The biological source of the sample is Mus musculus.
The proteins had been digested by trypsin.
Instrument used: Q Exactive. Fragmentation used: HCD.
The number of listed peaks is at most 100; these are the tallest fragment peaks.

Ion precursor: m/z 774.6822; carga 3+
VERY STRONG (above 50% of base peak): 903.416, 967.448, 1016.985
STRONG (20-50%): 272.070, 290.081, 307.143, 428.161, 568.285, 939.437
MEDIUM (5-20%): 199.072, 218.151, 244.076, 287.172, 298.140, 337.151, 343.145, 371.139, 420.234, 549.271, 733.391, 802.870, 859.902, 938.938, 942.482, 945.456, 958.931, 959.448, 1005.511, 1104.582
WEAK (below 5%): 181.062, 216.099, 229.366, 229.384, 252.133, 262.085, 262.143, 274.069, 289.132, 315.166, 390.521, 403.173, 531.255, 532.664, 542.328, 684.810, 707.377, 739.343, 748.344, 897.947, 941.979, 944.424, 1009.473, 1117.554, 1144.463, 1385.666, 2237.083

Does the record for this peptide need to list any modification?
Yes. On the peptide: carbamidomethylation on C2, carbamidomethylation on C10 and carbamidomethylation on C19.

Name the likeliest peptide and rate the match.
EC[Carbamidomethyl]VGASNQNC[Carbamidomethyl]RTPDAIELC[Carbamidomethyl]K - 99%

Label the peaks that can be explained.
ion	m/z
y17^2	967.45
y15^2	903.42
y18^2	1016.99
b2-18	272.07
b2	290.08
b4-18	428.16
y16^2 iso1	939.44
y2	307.14
y16^2	938.94
y14^2	859.90
b3-18	371.14
y6	733.39
y3	420.23
y4	549.27
y17-17^2	958.93
y13^2	802.87
GAS internal	216.10
VGAS internal	315.17
y4-18	531.26
y2-18	289.13
a2	262.09

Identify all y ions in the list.
y2, y3, y4, y6, y13, y14, y15, y16, y17 and y18.

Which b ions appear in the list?
b2.

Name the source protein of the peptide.
Acetyl-coenzyme A transporter 1 (Slc33a1, Q99J27), residues 479 to 498.